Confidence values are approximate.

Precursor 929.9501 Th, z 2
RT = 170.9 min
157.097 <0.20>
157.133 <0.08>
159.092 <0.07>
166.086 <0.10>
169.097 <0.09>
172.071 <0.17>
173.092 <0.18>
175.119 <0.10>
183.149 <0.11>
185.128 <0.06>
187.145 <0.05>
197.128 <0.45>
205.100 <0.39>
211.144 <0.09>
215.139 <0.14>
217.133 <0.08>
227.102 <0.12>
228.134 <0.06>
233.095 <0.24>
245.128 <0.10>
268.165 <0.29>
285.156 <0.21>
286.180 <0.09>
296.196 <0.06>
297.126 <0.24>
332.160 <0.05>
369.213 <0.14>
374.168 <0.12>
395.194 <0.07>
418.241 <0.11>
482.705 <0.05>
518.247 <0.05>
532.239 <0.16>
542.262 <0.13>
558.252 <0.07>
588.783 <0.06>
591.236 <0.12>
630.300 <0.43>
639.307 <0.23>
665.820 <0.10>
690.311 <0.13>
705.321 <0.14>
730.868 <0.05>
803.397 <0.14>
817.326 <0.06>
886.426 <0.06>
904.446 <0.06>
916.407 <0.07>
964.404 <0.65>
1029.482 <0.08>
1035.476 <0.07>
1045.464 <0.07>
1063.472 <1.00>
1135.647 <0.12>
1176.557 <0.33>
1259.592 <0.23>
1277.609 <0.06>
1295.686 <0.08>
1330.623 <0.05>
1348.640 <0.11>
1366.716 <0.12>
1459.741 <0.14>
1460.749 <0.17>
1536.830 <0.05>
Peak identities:
y1 166.086
a2 217.133
b2 245.128
y2 297.126
internal PAY 332.160
b3 374.168
internal PEPA 395.194
b5 542.262
internal PEPAY 558.252
internal PAYGSD 591.236
b6 705.321
b9 964.404
a10 1035.476
b10-H2O 1045.464
b10 1063.472
b11 1176.557
b12-H2O 1259.592
b12 1277.609
b13-H2O 1330.623
b13 1348.640
Call: FPEPAYGSDVITALTMF - highly likely
Matched intensity: 39% | Backbone bonds with an ion: 11 of 16 | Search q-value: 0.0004 | Protein: SoxAX cytochrome complex subunit A (soxA, Q1LHT4) | Residues: 258-274 | Taxon: Cupriavidus metallidurans | Termini: one end was not made by the enzyme | Order not shown by the fragments: F1-P2, P4-A5, G7-D9, L14-T15

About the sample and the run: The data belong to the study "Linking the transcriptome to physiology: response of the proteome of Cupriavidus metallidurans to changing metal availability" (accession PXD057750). Organism: Cupriavidus metallidurans CH34. Ultrasonication, ultracentrifugation into soluble and membrane fractions, SP3 digestion with trypsin/Lys-C, C18 cleanup; 180 min nanoLC gradient, Orbitrap Exploris 480 with FAIMS, label-free. Conditions of this sample: medium: Tris-buffered mineral salt medium with sodium gluconate. The sample was digested using trypsin. Note that the data were acquired on Orbitrap Exploris 480 with HCD fragmentation.